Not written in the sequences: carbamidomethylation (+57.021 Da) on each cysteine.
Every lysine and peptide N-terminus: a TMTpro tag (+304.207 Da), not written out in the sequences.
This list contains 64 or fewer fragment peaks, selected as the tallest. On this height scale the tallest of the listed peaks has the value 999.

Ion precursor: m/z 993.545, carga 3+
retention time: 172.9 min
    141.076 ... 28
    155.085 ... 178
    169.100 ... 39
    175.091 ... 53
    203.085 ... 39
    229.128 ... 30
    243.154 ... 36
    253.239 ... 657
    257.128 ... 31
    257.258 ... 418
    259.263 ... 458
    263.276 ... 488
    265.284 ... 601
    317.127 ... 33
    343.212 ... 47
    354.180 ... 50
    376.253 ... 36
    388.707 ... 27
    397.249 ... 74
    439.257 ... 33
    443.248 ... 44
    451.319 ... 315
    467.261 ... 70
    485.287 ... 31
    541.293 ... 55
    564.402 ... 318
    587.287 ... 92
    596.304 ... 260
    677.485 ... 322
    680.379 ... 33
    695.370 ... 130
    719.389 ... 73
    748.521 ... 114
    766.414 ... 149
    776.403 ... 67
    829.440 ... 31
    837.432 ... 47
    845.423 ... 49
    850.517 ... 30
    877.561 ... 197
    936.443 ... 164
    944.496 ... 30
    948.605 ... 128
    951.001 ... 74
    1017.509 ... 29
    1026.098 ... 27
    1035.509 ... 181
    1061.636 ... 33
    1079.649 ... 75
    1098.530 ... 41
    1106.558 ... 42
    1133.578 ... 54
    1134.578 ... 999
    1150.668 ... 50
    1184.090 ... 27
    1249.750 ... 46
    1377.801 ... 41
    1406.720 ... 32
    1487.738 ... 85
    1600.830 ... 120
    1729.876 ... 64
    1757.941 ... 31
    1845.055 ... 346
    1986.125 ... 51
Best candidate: AIDDGCVVPGAGAIEVAMAEALIK (very high)
Modified residues: only the fixed ones
Chemical formula: C118[13C]14H222N28[15N]4O40S2
Theoretical neutral mass: 2977.6114 Da
Bond coverage: 17 of 23
Source protein: T-complex protein 1 subunit zeta (Cct6a, G3I2M1)
Protein positions: 401-424
Neutral mass: 2977.613 Da
Explained peaks: 175.09 int AM-CO, 203.09 int AM, 317.13 int GCV, 376.25 b1, 451.32 y1, 467.26 int PGAGAI, 564.40 y2, 677.49 y3, 719.39 b4, 748.52 y4, 776.40 b5, 877.56 y5, 936.44 b6, 948.61 y6, 1017.51 b7-H2O, 1035.51 b7, 1061.64 y7-H2O, 1079.65 y7, 1134.58 b8, 1150.67 y8, 1249.75 y9, 1487.74 b13, 1600.83 b14, 1729.88 b15, 1845.06 y16

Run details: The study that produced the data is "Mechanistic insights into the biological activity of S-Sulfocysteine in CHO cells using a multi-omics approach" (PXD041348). Sample species: Cricetulus griseus. enzyme=trypsin. Data were collected on timsTOF Pro.